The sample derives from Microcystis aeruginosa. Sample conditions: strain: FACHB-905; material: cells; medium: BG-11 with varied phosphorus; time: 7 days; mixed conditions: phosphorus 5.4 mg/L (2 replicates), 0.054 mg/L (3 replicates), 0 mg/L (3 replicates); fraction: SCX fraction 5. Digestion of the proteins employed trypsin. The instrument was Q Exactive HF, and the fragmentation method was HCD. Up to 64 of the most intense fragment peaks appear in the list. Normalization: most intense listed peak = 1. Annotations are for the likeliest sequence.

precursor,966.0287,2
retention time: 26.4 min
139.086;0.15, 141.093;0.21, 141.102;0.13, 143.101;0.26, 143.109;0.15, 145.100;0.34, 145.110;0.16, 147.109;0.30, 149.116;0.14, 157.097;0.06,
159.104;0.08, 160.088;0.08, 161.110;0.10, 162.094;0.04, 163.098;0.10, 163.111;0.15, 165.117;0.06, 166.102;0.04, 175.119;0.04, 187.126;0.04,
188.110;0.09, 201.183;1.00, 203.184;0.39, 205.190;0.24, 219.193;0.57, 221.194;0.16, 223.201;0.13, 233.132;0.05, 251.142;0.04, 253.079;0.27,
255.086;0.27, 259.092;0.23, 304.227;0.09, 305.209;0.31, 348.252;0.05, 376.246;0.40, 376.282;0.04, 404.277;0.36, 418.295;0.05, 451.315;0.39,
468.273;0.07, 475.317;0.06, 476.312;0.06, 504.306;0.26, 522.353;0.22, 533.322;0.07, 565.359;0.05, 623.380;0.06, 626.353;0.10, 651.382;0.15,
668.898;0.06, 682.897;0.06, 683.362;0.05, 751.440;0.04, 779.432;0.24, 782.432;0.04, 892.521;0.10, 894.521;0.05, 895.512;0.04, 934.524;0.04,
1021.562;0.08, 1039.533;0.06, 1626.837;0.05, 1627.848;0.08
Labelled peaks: 451.315 [y1], 522.353 [y2], 1039.533 [y6], 376.246 [b1], 504.306 [b2], 651.382 [b3], 779.432 [b4], 892.521 [b5], 1021.562 [b6], 348.252 [a1], 476.312 [a2], 623.380 [a3], 751.440 [a4], 305.209 [whole tag]
Candidate peptides: {"(itraq8)-AQFQIEC(cam)VEAK(itraq8)": "99%"}
Modified residues: an iTRAQ 8-plex tag on the N-terminus, carbamidomethylation on C7 and an iTRAQ 8-plex tag on K11
Mass error: -0.8 ppm
Matched intensity: 24%
Cleavages seen: 8 of 10
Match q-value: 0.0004